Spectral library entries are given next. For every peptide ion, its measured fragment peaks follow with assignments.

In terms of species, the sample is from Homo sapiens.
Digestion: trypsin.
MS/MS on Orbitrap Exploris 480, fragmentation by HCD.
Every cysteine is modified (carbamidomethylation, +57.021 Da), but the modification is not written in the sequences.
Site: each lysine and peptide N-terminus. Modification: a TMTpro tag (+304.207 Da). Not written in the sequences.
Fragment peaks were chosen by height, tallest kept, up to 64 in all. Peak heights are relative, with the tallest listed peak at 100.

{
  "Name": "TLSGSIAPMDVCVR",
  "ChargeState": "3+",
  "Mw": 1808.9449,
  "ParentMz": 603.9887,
  "ms2": [[110.071, 33], [120.081, 23], [136.076, 61], [153.066, 7], [153.102, 7], [159.112, 9], [175.119, 23, "y1"], [181.061, 23], [185.092, 14], [199.071, 9], [201.087, 8], [213.087, 40], [230.170, 40], [270.108, 8], [305.214, 33, "tag ion"], [305.685, 8], [312.155, 7], [314.690, 11], [344.127, 13, "int PMD"], [344.682, 8], [376.251, 8], [388.288, 16], [392.246, 10], [404.283, 16], [406.262, 16, "b1"], [418.298, 22], [435.261, 24], [442.273, 15], [451.320, 100], [468.278, 11], [473.304, 7], [475.319, 11], [491.315, 21], [499.783, 44], [519.346, 19, "b2"], [522.357, 15], [533.287, 20, "y4"], [533.325, 8], [535.301, 25], [541.341, 10], [548.373, 8], [564.404, 27], [576.367, 8], [579.378, 46], [581.361, 13], [599.823, 18], [606.377, 8, "b3"], [628.373, 12], [634.333, 27], [643.339, 11], [648.313, 15, "y5"], [663.399, 20, "b4"], [696.388, 9], [722.436, 13, "a5"], [724.380, 9], [732.421, 27, "b5-H2O"], [741.457, 14], [750.430, 41, "b5"], [779.354, 15, "y6"], [869.515, 7], [876.406, 48, "y7"], [932.428, 7], [947.442, 8, "y8"], [1145.514, 7]]
}
Est. probability: 99%

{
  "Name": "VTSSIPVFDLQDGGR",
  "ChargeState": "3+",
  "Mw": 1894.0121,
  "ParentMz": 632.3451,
  "ms2": [[120.081, 27, "immonium F"], [136.076, 12], [169.133, 62], [175.119, 12, "y1"], [185.056, 13], [197.128, 37], [198.087, 10], [202.082, 21], [212.103, 11], [215.139, 43], [216.098, 12], [226.082, 19], [229.118, 11], [230.170, 22], [244.093, 22], [286.690, 32], [289.162, 41, "y3"], [295.203, 16], [305.214, 25, "tag ion"], [309.144, 12], [314.098, 9], [326.171, 28], [331.125, 15], [350.719, 16], [351.221, 18], [390.303, 16], [394.737, 13], [404.282, 33, "b1"], [418.298, 76], [451.320, 26], [459.224, 11, "int PVFD"], [489.335, 100], [505.330, 14, "b2"], [525.284, 28], [572.372, 37], [574.349, 10, "b3-H2O"], [590.382, 64], [592.358, 16, "b3"], [607.409, 11], [645.331, 35, "y6"], [651.400, 13, "a4"], [661.384, 45, "b4-H2O"], [666.409, 13], [679.394, 57, "b4"], [691.449, 11], [700.431, 11], [701.434, 12], [718.442, 39], [719.445, 43], [760.358, 18, "y7"], [764.483, 10, "a5"], [774.468, 9, "b5-H2O"], [787.462, 15], [788.466, 25], [792.478, 15, "b5"], [805.474, 16], [806.476, 27], [907.426, 42, "y8"], [919.518, 12], [920.519, 24], [1006.495, 13, "y9"], [1021.567, 11], [1049.562, 26], [1103.548, 24, "y10"]]
}
Est. probability: 99%

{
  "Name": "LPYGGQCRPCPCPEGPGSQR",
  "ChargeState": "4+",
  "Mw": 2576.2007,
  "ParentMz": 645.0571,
  "ms2": [[110.071, 7], [112.087, 5, "immonium R-NH3"], [115.087, 20], [158.092, 5, "y1-NH3"], [175.119, 16, "y1"], [199.108, 9], [227.103, 10], [230.096, 13], [230.170, 37], [232.140, 10], [233.128, 6], [258.091, 9], [258.179, 11], [272.645, 7, "y5++"], [305.214, 24, "tag ion"], [388.288, 7], [390.304, 14, "a1"], [404.283, 9], [417.295, 5], [418.298, 100, "b1"], [420.241, 5], [447.231, 11, "y4"], [451.320, 15], [461.820, 5], [468.277, 5], [517.367, 6], [540.339, 6], [544.284, 21, "y5"], [584.278, 5, "y6-NH3"], [601.305, 45, "y6"], [618.828, 7, "b8++"], [623.676, 28], [668.358, 6], [678.415, 11, "b3"], [701.865, 6], [730.348, 10, "y7"], [733.372, 13], [735.435, 5, "b4"], [747.369, 19, "b10++"], [767.426, 5], [788.329, 5], [790.351, 6], [803.310, 6], [827.400, 43, "y8"], [856.448, 19], [856.949, 27], [857.451, 34], [861.913, 9], [888.983, 7], [889.467, 8], [889.980, 10], [919.395, 5], [994.443, 5], [1131.649, 11], [1132.651, 14], [1133.656, 20], [1554.765, 7], [1555.766, 7], [1556.771, 8], [1558.780, 10], [1560.778, 10], [1619.830, 5], [1621.836, 6], [1623.843, 7]]
}
Est. probability: 99%

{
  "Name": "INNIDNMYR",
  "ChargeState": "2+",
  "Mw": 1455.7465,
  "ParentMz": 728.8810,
  "ms2": [[110.071, 46], [112.050, 10], [112.087, 26, "immonium R-NH3"], [115.087, 14], [116.071, 8], [120.081, 15], [136.062, 7], [136.076, 29, "immonium Y"], [152.057, 8], [158.092, 20, "y1-NH3"], [173.149, 12], [175.119, 100, "y1"], [226.118, 6], [229.093, 7], [230.170, 82], [248.194, 10], [255.145, 8], [272.172, 10], [288.203, 14], [305.214, 56, "tag ion"], [320.135, 6], [321.155, 19, "y2-NH3"], [322.241, 8], [323.225, 10], [338.182, 7, "y2"], [352.125, 8], [376.288, 10], [388.287, 15], [390.304, 12, "a1"], [392.246, 7], [404.284, 16], [406.262, 9], [418.299, 21, "b1"], [419.257, 6], [433.273, 15], [434.256, 16], [451.320, 36], [469.222, 11, "y3"], [481.743, 10], [492.318, 9], [501.335, 6], [532.341, 10, "b2"], [533.324, 9], [566.237, 13, "y4-NH3"], [574.388, 11], [583.265, 97, "y4"], [646.385, 28, "b3"], [654.356, 6], [671.383, 7], [701.416, 31], [720.371, 10, "precursor-NH3++"], [874.496, 10, "b5"], [908.393, 6, "y7-NH3"], [925.419, 7, "y7"], [988.538, 9, "b6"], [1022.437, 6, "y8-NH3"], [1039.461, 12, "y8"], [1227.593, 10], [1282.600, 15], [1283.613, 16], [1284.608, 20], [1299.628, 52], [1300.629, 56], [1301.634, 82]]
}
Est. probability: 99%

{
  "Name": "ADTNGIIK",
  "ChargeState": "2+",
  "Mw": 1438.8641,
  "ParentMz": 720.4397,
  "ms2": [[110.071, 9], [136.076, 11], [152.056, 5], [154.150, 4], [158.092, 4], [173.149, 16], [175.119, 26], [230.170, 100], [248.193, 6], [288.203, 11], [296.205, 5], [305.214, 44, "tag ion"], [348.257, 17, "a1"], [375.235, 4], [376.251, 34, "b1"], [388.146, 6, "int DTNG"], [388.288, 14], [409.286, 4], [410.286, 5], [418.298, 4], [433.274, 6], [436.254, 9], [451.320, 88, "y1"], [473.235, 4], [491.278, 66, "b2"], [507.292, 13], [564.315, 5], [564.404, 52, "y2"], [580.345, 6], [590.329, 7], [592.325, 16, "b3"], [608.340, 24], [661.385, 4], [677.488, 10, "y3"], [678.374, 4, "a4"], [693.359, 5], [693.431, 5], [702.350, 6], [706.369, 23, "b4"], [734.510, 22, "y4"], [735.396, 5, "a5"], [763.390, 65, "b5"], [794.482, 4], [831.454, 4], [848.479, 30, "a6"], [848.552, 8, "y5"], [858.466, 4, "b6-H2O"], [859.451, 5, "b6-NH3"], [876.474, 61, "b6"], [949.601, 13, "y6"], [989.558, 24, "b7"], [1064.628, 5, "y7"], [1135.664, 7], [1210.707, 9], [1220.586, 4], [1265.727, 7], [1266.731, 11], [1267.733, 19], [1282.744, 20], [1283.611, 6], [1283.747, 36], [1284.752, 62], [1285.620, 6], [1285.754, 65]]
}
Est. probability: 99%

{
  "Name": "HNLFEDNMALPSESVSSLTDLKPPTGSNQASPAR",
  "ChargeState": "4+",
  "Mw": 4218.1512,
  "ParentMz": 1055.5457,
  "ms2": [[120.081, 4, "immonium F"], [167.081, 4, "int PS-H2O"], [175.119, 4, "y1"], [185.092, 7, "int PS"], [230.170, 8], [278.662, 18, "b2++"], [296.124, 7, "int PSE-H2O"], [305.214, 11, "tag ion"], [314.134, 6, "int PSE"], [321.206, 9], [335.204, 27, "b3++"], [343.209, 5, "y3"], [383.156, 9], [388.288, 12], [394.740, 6], [401.167, 8, "int PSES"], [408.738, 10, "b4++"], [430.241, 4, "y4"], [442.273, 12, "b1"], [461.304, 4], [473.260, 17, "b5++"], [482.224, 5], [523.299, 5], [530.773, 46, "b6++"], [546.393, 4, "int LK"], [556.316, 13, "b2"], [565.283, 12], [573.796, 22], [578.789, 8, "b7-H2O++"], [579.283, 12, "b7-NH3++"], [587.297, 4], [587.794, 100, "b7++"], [591.797, 8, "y12++"], [630.805, 5], [639.317, 6], [641.405, 4, "a3"], [644.308, 4, "b8-H2O++"], [644.804, 7, "b8-NH3++"], [653.314, 40, "b8++"], [669.400, 21, "b3"], [680.320, 8, "b9-NH3++"], [688.833, 15, "b9++"], [762.468, 6, "int TDLK"], [807.947, 5, "y13++"], [816.468, 12, "b4"], [864.489, 9, "y14++"], [887.432, 5, "y9"], [945.511, 6, "b5"], [972.527, 4, "y16++"], [1049.615, 7], [1060.538, 7, "b6"], [1085.534, 9, "y11"], [1116.100, 6, "y19++"], [1165.560, 7, "y12-NH3"], [1174.581, 7, "b7"], [1182.586, 96, "y12"], [1305.623, 5, "b8"], [1365.714, 8, "y24++"], [1376.659, 11, "b9"], [1489.742, 7, "b10"], [1548.844, 9], [1564.806, 4], [1614.890, 4, "y13"], [1727.973, 4, "y14"]]
}
Est. probability: 99%